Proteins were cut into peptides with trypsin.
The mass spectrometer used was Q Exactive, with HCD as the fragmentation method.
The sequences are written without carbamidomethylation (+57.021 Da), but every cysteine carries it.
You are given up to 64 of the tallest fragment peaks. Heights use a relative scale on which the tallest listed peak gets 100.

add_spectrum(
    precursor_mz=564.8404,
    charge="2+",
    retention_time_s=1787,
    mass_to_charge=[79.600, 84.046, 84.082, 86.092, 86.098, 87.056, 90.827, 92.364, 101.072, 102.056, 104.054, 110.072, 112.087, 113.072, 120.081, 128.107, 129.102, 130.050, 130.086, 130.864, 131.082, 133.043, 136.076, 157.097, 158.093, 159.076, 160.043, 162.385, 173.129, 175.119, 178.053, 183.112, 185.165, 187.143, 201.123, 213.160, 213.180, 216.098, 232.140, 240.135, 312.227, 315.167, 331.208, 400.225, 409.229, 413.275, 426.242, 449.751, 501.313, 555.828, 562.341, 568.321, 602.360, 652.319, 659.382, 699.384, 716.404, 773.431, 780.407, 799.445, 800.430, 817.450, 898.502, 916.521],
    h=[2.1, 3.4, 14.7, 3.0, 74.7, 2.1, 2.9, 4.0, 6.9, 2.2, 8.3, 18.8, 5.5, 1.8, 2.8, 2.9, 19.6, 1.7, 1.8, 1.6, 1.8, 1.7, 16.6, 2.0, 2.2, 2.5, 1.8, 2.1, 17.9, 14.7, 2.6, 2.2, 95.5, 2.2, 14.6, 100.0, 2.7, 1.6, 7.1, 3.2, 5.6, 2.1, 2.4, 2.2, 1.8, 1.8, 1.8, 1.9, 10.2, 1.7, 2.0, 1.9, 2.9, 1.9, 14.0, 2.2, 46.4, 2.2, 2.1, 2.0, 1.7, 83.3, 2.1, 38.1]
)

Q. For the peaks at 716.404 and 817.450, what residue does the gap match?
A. The two peaks differ by 101.046; this matches threonine (T), residue mass 101.048.

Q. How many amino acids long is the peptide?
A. The peptide is 12 residues long.

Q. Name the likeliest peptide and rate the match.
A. VLVTGGTGLVGR, probability 0.99

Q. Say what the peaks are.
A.
213.160	b2
185.165	a2
817.450	y9
86.098	immonium L/I
716.404	y8
916.521	y10
129.102	internal VG-CO
173.129	internal VT-CO
175.119	y1
201.123	internal VT
659.382	y7
501.313	y5
232.140	y2
312.227	b3
112.087	immonium R-NH3
602.360	y6
159.076	internal TG
331.208	y3
699.384	y8-NH3
183.112	internal VT-H2O
400.225	y9-H2O++
158.093	y1-NH3
898.502	y10-H2O
315.167	internal VTGG
157.097	internal VG
799.445	y9-H2O
413.275	b4
409.229	y9++
131.082	internal TG-CO
800.430	y9-NH3
216.098	internal TGG

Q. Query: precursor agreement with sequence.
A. The computed m/z is 564.8404; the error is therefore 0.0 ppm.

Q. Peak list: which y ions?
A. y1, y2, y3, y5, y6, y7, y8, y9 and y10.

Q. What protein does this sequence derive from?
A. GDP-L-fucose synthase (LOC106560379, A0A1S3KJ30), residues 14 to 25; it is shared, with other genes numbering 3.

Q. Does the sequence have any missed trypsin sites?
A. Missed cleavages: none.